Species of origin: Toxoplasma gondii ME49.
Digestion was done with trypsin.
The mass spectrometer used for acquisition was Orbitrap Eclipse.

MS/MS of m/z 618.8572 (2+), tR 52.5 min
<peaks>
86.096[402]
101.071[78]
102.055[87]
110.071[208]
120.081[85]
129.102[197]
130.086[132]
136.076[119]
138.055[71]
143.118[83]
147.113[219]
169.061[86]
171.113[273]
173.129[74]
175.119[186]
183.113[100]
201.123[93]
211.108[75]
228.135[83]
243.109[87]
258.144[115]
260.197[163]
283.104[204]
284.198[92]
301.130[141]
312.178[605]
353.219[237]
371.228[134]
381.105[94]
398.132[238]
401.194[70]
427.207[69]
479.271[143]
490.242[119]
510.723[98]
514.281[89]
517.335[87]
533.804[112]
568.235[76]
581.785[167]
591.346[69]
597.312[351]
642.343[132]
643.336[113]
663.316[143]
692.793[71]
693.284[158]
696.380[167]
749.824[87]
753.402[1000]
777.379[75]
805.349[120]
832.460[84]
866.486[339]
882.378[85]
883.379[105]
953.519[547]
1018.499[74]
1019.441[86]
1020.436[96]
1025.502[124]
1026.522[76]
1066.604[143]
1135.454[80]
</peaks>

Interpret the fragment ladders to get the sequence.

Taking the precursor at m/z 618.8572 with its charge of 2+, we get a neutral mass of 1235.700 Da.

y series read C-terminus first; origin at water plus a proton (19.018):
y1 175.119: +156.101 = R
y2 312.178: +137.059 = H
y3 427.207: +115.029 = D
y5 597.312: +170.105 = a gap that may be A + V, or G + L/I (this step gives no order)
y6 696.380: +99.068 = V
y7 753.402: +57.022 = G
y8 866.486: +113.084 = L/I
y9 953.519: +87.033 = S
y10 1066.604: +113.085 = L/I
Difference between MH+ and the last y ion: 170.10 = a gap that may be A + V, or G + L/I (this step gives no order)

Beginning at a proton (1.007), read the b ions from the N-terminus:
b2 171.113: +170.106 = a gap that may be A + V, or G + L/I (this step gives no order)
b3 284.198: +113.085 = L/I
b4 371.228: +87.030 = S

From these steps alone: {170.106}LSLGV{170.105}DHR. Each L may be isoleucine.

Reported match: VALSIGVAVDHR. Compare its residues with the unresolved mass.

- VA: calculated 170.106, observed 170.106
- AV: calculated 170.106, observed 170.105
Peptide mass: 1235.699 Da (calculated).

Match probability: 99%
Annotation: 86.096 -> L/I immonium, 110.071 -> H immonium, 143.118 -> a2, 171.113 -> b2, 173.129 -> internal LS-CO, 175.119 -> y1, 183.113 -> internal LS-H2O, 201.123 -> internal LS, 228.135 -> internal GVA, 258.144 -> internal SIG, 284.198 -> b3, 312.178 -> y2, 353.219 -> b4-H2O, 371.228 -> b4, 427.207 -> y3, 533.804 -> y10²⁺, 597.312 -> y5, 696.380 -> y6, 753.402 -> y7, 866.486 -> y8, 953.519 -> y9, 1066.604 -> y10